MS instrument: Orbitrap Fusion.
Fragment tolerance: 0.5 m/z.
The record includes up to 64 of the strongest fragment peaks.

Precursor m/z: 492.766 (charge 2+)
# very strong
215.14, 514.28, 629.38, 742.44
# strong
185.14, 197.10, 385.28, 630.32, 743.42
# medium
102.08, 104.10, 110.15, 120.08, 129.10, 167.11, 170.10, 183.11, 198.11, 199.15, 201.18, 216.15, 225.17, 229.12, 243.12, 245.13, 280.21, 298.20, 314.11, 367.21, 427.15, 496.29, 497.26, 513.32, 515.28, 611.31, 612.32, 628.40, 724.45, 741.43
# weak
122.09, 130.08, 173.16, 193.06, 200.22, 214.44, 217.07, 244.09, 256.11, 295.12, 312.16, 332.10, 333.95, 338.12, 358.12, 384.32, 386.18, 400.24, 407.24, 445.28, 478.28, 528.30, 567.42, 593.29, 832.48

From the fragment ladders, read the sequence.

Charge 2+ and m/z 492.766 put the neutral mass of the precursor at 983.517 Da.

Reading from the C-terminal end, the y series starts at water plus a proton (19.018):
y? 185.14: +166.12 = a gap that this step does not resolve
y? 298.20: +113.06 = L/I
y? 385.28: +87.08 = S
y? 514.28: +129.00 = E
y? 629.38: +115.10 = D
y? 742.44: +113.06 = L/I
Gap between the last y ion and the whole peptide (MH+): 242.08 = possibly E + L/I, or K/Q + N (order not shown)

The steps fix <gap 242.08>LDESL<gap 166.12>, where a mass stands for residues that they leave open. Leu and Ile weigh the same, so both are written L.

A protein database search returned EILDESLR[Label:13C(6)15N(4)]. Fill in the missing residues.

- EI: calculated 242.127, observed 242.08
- R[Label:13C(6)15N(4)]: calculated 166.109, observed 166.12
Its calculated mass is 983.516 Da, and the precursor gives 983.517.

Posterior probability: 99%
Annotation: [(185.14, "y1"), (298.20, "y2"), (385.28, "y3"), (514.28, "y4"), (629.38, "y5"), (742.44, "y6"), (243.12, "b2"), (167.11, "y1-H2O"), (280.21, "y2-H2O"), (367.21, "y3-H2O"), (496.29, "y4-H2O"), (611.31, "y5-H2O"), (724.45, "y6-H2O"), (225.17, "b2-H2O"), (338.12, "b3-H2O"), (102.08, "a1"), (215.14, "a2"), (386.18, "y3 iso1"), (515.28, "y4 iso1"), (630.32, "y5 iso1"), (743.42, "y6 iso1")]